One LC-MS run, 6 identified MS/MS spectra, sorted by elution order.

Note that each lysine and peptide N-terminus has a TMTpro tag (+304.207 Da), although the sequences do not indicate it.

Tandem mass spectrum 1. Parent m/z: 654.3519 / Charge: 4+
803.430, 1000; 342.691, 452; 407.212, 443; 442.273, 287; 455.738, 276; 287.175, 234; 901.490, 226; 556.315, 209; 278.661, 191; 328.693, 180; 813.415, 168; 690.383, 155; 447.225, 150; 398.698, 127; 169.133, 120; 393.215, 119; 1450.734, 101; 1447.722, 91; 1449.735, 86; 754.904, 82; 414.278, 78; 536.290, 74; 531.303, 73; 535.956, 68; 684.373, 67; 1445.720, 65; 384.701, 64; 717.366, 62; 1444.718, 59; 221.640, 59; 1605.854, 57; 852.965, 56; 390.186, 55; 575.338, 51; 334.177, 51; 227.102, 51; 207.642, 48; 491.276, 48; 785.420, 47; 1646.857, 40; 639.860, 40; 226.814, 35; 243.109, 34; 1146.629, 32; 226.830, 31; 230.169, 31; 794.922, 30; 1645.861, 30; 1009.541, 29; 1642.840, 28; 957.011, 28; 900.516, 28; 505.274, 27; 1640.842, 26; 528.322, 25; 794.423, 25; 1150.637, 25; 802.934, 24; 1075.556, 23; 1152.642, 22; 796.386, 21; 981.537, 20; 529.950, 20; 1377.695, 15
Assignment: HNQEPVPETEKGEWLGR
How sure: 0.99
Elemental formula: C103[13C]14H182N28[15N]4O35
Monoisotopic mass: 2613.3796 Da
Explained intensity: 76%
Organism: Bdellovibrio bacteriovorus
Observed mass: 2613.378 Da
Interpreted peaks:
y4	531.303
y6 +GE	717.366
y7++ +K	575.338
y8++ +E	639.860
y9++ +T	690.383
y10++ +E	754.904
y11 +P	1605.854
y11++	803.430
y11+++	535.956
y12++ +V	852.965
y13++ +P	901.490
b1 +H	442.273
b1++	221.640
b2 +N	556.315
b2++	278.661
b3 +Q	684.373
b3++	342.691
b4 +E	813.415
b4++	407.212
b5++ +P	455.738
b6 +V	1009.541
b6++	505.274
y11-H2O++	794.423
y11-NH3++	794.922
y14-H2O++	957.011
b3-NH3++	334.177
b4-NH3	796.386
b4-NH3++	398.698
b5-NH3++	447.225
b10-H2O	1447.722
a1	414.278
a2	528.322
a4	785.420
a6	981.537
internal EP	227.102
internal NQ	243.109
y11+++ isotope	536.290

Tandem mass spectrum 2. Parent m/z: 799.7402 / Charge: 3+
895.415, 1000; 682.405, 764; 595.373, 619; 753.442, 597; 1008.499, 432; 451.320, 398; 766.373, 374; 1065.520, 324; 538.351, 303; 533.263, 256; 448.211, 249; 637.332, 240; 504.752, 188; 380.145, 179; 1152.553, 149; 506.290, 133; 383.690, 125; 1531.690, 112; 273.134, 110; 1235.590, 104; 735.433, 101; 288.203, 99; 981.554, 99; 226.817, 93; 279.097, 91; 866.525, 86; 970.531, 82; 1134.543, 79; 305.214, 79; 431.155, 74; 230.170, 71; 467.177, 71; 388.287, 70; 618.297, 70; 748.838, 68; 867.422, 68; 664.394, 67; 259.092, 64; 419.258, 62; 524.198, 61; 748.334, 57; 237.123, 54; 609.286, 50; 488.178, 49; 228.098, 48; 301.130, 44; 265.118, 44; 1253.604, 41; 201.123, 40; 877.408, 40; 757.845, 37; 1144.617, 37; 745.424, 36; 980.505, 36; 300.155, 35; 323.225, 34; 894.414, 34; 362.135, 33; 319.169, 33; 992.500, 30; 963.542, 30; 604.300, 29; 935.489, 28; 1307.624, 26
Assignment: NSMEELGSTYDIASGSK
How sure: 0.99
Elemental formula: C89[13C]14H167N21[15N]4O37S
Monoisotopic mass: 2396.2027 Da
Explained intensity: 76%
Organism: Bdellovibrio bacteriovorus
Observed mass: 2396.199 Da
Interpreted peaks:
y1 +K	451.320
y2 +S	538.351
y3 +G	595.373
y4 +S	682.405
y5 +A	753.442
y6 +I	866.525
y7 +D	981.554
y8 +Y	1144.617
b1 +N	419.258
b2 +S	506.290
b3 +M	637.332
b4 +E	766.373
b5 +E	895.415
b6 +L	1008.499
b7 +G	1065.520
b8 +S	1152.553
b9 +T	1253.604
b11 +YD	1531.690
y4-H2O	664.394
y5-H2O	735.433
y7-H2O	963.542
b5-H2O	877.408
b8-H2O	1134.543
b9-H2O	1235.590
a5	867.422
a6	980.505
internal TY-CO	237.123
internal EE	259.092
internal TY	265.118
internal YD	279.097
internal ELG	300.155
internal TYD-H2O	362.135
internal TYD	380.145
internal STYD	467.177
intact tag	305.214

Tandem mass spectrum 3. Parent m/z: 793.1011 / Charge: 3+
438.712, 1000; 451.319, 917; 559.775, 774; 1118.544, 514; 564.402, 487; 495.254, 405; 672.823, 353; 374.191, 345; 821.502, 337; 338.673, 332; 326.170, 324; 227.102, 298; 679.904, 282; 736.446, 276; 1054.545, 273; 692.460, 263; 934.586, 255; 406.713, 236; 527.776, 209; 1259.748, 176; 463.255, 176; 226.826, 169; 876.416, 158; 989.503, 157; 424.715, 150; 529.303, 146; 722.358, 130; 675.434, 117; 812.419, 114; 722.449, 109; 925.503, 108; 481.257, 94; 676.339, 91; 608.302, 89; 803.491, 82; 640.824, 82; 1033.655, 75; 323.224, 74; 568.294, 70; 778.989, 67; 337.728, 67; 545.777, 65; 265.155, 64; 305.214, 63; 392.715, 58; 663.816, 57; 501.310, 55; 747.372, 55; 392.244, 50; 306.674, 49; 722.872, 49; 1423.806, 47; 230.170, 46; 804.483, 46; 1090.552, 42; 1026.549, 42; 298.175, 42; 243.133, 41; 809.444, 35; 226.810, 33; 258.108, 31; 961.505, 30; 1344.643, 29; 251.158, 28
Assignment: SHM[Oxidation]AELEPEVLEQIK
How sure: 0.99
Elemental formula: C92[13C]14H175N21[15N]4O33S
Monoisotopic mass: 2376.2856 Da
Explained intensity: 78%
Organism: Bdellovibrio bacteriovorus
Observed mass: 2376.281 Da
Interpreted peaks:
y1 +K	451.319
y2 +I	564.402
y3 +Q	692.460
y4 +E	821.502
y5 +L	934.586
y6 +V	1033.655
y8 +PE	1259.748
b1 +S	392.244
b2 +H	529.303
b2++	265.155
b3 +M[Oxidation]	676.339
b3++	338.673
b4 +A	747.372
b4++	374.191
b5 +E	876.416
b5++	438.712
b6 +L	989.503
b6++	495.254
b7 +E	1118.544
b7++	559.775
b8++ +P	608.302
b9 +E	1344.643
b9++	672.823
b10++ +V	722.358
y3-NH3	675.434
y4-H2O	803.491
y4-NH3	804.483
b5-CH4SO	812.419
b6-CH4SO	925.503
b7-CH4SO	1054.545
b9-H2O++	663.816
a2	501.310
a6	961.505
a7	1090.552
internal EP	227.102
internal EL	243.133
internal EQ	258.108
internal PEV	326.170
internal PEVLE	568.294
intact tag	305.214

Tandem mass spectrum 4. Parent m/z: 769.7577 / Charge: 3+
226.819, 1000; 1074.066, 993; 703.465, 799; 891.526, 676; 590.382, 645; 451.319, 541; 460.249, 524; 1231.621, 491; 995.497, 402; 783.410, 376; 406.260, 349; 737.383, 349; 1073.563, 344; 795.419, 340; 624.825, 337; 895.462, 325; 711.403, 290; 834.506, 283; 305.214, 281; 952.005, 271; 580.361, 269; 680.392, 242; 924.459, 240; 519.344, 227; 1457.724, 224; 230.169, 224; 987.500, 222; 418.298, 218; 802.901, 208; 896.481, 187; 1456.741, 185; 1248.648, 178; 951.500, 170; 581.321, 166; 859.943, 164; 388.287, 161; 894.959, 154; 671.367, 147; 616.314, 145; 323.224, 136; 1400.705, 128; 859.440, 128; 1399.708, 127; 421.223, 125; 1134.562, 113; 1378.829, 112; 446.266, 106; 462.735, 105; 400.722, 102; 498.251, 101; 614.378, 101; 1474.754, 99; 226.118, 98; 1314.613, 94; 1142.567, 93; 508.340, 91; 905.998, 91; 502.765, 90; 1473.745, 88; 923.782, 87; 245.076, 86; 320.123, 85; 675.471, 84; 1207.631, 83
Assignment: TIALMGPAPFGFPSRPSTR
How sure: 0.99
Elemental formula: C99[13C]7H168N26[15N]2O27S
Monoisotopic mass: 2306.2530 Da
Explained intensity: 53%
Organism: Bdellovibrio bacteriovorus
Observed mass: 2306.251 Da
Interpreted peaks:
y4	460.249
y7++ +PSR	400.722
y9++ +GF	502.765
y11 +PF	1248.648
y11++	624.825
y14 +GPA	1473.745
y14++	737.383
y15++ +M	802.901
y16++ +L	859.440
y17++ +A	894.959
y18++ +I	951.500
b1 +T	406.260
b2 +I	519.344
b3 +A	590.382
b4 +L	703.465
b5 +M	834.506
b6 +G	891.526
y7-NH3	783.410
y9-NH3	987.500
y10-NH3	1134.562
y11-NH3	1231.621
y11-NH3++	616.314
y13-NH3	1399.708
y14-NH3	1456.741
a4	675.471
internal GPA	226.118
intact tag	305.214
y16++ isotope	859.943
y17++ isotope	895.462
y18++ isotope	952.005
y13-NH3 isotope	1400.705
y14 isotope	1474.754
Further peaks fit a co-eluting peptide: FEVDEAFDGVNAMEK (3+, m/z 770.39): y1 451.319, y2 580.361, b2 581.321, b3 680.392, y3 711.403, b4 795.419, y5 896.481, b5 924.459, b6 995.497, b7 1142.567, b9 1314.613

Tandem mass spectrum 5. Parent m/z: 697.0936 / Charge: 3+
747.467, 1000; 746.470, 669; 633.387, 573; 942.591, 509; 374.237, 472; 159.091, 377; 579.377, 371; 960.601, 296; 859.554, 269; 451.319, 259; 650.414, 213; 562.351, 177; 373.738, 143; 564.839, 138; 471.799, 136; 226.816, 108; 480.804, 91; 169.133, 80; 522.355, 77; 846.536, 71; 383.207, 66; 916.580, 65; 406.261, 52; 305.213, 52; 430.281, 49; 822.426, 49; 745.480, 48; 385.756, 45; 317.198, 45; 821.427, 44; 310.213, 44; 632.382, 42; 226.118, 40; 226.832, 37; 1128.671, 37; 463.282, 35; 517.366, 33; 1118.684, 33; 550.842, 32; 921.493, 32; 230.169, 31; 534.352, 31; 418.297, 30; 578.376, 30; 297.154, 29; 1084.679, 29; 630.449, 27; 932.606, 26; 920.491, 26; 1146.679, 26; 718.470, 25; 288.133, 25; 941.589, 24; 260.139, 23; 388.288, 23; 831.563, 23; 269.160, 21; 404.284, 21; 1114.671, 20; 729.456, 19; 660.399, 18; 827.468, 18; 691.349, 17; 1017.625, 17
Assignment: TGVALLTWPVPAGAK
How sure: 0.99
Elemental formula: C86[13C]14H163N19[15N]4O24
Monoisotopic mass: 2088.2592 Da
Explained intensity: 78%
Organism: Bdellovibrio bacteriovorus
Observed mass: 2088.259 Da
Interpreted peaks:
y1 +K	451.319
y2 +A	522.355
y3 +G	579.377
y4 +A	650.414
y5 +P	747.467
y5++	374.237
y6 +V	846.536
b1 +T	406.261
b2 +G	463.282
b3 +V	562.351
b4 +A	633.387
b5 +L	746.470
b6 +L	859.554
b7 +T	960.601
b8 +W	1146.679
y4-NH3++	317.198
b7-H2O	942.591
b8-H2O	1128.671
a3	534.352
a6	831.563
a7	932.606
a8	1118.684
internal PAG	226.118
internal TW-CO	260.139
internal TW	288.133
internal PAGA	297.154
internal WPV	383.207
W immonium	159.091
intact tag	305.213

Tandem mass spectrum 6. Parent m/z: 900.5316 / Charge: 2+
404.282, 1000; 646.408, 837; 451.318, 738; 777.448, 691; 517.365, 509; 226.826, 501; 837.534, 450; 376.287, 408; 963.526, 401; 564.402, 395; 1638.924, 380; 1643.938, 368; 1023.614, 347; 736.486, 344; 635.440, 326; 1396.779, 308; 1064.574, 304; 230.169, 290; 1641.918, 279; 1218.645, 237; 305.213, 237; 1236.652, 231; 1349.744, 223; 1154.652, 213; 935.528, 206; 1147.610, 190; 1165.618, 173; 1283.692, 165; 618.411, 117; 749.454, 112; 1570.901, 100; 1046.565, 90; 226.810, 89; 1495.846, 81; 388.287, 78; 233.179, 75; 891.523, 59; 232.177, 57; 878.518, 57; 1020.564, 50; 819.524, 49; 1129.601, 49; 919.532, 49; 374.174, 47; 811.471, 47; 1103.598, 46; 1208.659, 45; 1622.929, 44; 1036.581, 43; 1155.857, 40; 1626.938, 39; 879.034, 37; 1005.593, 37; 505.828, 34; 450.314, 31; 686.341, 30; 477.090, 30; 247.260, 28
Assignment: VLEMWTTALK
How sure: 0.99
Elemental formula: C71[13C]14H140N14[15N]4O21S
Monoisotopic mass: 1799.0512 Da
Explained intensity: 77%
Organism: Bdellovibrio bacteriovorus
Observed mass: 1799.049 Da
Interpreted peaks:
y1 +K	451.318
y2 +L	564.402
y3 +A	635.440
y4 +T	736.486
y5 +T	837.534
y6 +W	1023.614
y7 +M	1154.652
y8 +E	1283.692
y9 +L	1396.779
b1 +V	404.282
b2 +L	517.365
b3 +E	646.408
b4 +M	777.448
b5 +W	963.526
b6 +T	1064.574
b7 +T	1165.618
b8 +A	1236.652
b9 +L	1349.744
y5-H2O	819.524
y6-H2O	1005.593
b6-H2O	1046.565
b7-H2O	1147.610
b8-H2O	1218.645
a1	376.287
a3	618.411
a4	749.454
a5	935.528
a6	1036.581
a8	1208.659
prec-H2O++	891.523
internal LEM	374.174
intact tag	305.213

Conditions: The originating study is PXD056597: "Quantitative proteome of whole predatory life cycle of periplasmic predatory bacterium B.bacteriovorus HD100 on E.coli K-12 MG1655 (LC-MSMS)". Sample origin: Bdellovibrio bacteriovorus HD100. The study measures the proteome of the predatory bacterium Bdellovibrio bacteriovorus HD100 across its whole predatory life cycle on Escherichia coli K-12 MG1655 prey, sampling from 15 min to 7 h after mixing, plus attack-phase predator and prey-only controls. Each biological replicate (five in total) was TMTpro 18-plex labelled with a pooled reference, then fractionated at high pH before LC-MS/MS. Conditions of this sample: strain: HD100 and K-12 MG1655; material: cell pellet; genotype: wild type; medium: Ca/HEPES buffer. The digesting enzyme was trypsin. Acquisition was done on Orbitrap Fusion Lumos.